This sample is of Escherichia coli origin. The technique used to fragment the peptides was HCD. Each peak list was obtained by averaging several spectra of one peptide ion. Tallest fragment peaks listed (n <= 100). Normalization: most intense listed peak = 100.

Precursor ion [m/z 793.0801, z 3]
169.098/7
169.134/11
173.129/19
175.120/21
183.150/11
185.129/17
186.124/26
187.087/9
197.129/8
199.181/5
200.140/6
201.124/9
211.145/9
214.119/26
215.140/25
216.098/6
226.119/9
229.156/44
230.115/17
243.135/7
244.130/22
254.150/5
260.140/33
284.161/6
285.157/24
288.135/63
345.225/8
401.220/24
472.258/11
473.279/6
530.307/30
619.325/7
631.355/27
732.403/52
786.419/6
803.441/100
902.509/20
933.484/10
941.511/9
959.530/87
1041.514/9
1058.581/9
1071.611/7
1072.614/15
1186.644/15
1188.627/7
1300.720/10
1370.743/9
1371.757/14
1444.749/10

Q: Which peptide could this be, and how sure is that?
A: TWLAFTNVGNSNLGVATTGQGIR 99%

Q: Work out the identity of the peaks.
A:
175.120: y1
345.225: y3
473.279: y4
530.307: y5
631.355: y6
732.403: y7
803.441: y8
902.509: y9
959.530: y10
1072.614: y11
1444.749: y15
288.135: b2
401.220: b3
472.258: b4
619.325: b5
933.484: b8
786.419: y8-17
941.511: y10-18
260.140: a2
185.129: int LA
186.124: int NV-28
214.119: int NV
216.098: int TN
285.157: int NLG

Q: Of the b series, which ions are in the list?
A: b2, b3, b4, b5 and b8.

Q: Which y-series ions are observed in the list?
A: y1, y3, y4, y5, y6, y7, y8, y9, y10, y11 and y15.